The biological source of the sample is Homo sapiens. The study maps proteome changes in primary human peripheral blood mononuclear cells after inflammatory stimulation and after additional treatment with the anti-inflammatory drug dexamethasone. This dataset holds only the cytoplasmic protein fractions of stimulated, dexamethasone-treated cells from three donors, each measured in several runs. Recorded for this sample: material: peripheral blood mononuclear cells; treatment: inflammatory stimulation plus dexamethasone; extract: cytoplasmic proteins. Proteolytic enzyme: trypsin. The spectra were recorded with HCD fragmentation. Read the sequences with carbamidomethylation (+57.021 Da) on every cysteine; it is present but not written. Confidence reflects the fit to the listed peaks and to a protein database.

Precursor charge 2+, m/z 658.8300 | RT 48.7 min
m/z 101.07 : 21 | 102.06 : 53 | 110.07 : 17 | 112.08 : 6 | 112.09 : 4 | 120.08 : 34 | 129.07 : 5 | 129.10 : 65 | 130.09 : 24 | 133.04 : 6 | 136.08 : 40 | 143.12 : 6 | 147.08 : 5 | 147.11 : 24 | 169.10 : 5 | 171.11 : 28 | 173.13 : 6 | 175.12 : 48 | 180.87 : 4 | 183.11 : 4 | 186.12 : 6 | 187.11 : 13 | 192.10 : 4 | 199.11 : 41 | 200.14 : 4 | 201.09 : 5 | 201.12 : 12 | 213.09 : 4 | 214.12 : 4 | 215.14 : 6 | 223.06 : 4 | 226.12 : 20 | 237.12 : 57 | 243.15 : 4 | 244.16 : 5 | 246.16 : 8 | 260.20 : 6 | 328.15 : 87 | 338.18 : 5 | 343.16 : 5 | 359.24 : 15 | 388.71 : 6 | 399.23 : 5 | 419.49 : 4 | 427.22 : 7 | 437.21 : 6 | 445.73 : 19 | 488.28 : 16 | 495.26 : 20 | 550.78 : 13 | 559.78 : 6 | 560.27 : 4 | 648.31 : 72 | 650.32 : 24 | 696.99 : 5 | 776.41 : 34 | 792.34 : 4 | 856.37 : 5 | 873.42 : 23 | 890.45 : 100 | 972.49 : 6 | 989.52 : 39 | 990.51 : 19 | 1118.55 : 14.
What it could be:
- [Acetyl]-GLDVNKCEIAR: probable, 90%
Modifications: acetylation on the N-terminus
Bonds covered: 8 of 10
Organism: Homo sapiens
Ions assigned: 890.45 [y7], 328.15 [b3], 648.31 [y5], 102.06 [imm(E)], 175.12 [y1], 989.52 [y8], 776.41 [y6], 650.32 [p-NH3^2+], 873.42 [y7-NH3], 495.26 [y8^2+], 445.73 [y7^2+], 488.28 [y4], 359.24 [y3], 246.16 [y2], 427.22 [b4], 437.21 [y7-NH3^2+], 186.12 [VN-CO internal], 972.49 [y8-NH3], 388.71 [y6^2+], 133.04 [imm(C(cam))], 112.09 [imm(R-NH3)], 243.15 [NK internal], 214.12 [VN internal]